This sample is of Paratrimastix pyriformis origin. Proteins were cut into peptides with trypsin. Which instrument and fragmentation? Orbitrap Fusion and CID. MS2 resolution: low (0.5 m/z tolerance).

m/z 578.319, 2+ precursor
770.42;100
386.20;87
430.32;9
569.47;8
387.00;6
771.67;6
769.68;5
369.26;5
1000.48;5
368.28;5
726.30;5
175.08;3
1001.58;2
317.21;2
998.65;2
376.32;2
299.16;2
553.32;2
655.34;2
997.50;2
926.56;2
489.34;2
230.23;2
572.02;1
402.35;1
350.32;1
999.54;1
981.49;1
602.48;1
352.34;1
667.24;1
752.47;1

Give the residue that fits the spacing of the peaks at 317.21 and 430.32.
That is a gap of 113.11, so it matches leucine or isoleucine (L/I) (residue mass 113.08).

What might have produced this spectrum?
(tmt)-SLPQDPNR
ID confidence: 99%

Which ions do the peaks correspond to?
  770.42 b5
  386.20 y3
  430.32 b2
  569.47 prec-18^2
  387.00 y3 M+1
  369.26 y3-17
  368.28 y3-18
  726.30 y6
  175.08 y1
  317.21 b1
  655.34 b4
  981.49 b7

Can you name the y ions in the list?
y1, y3 and y6.

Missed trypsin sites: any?
No missed cleavages.

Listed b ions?
b1, b2, b4, b5 and b7.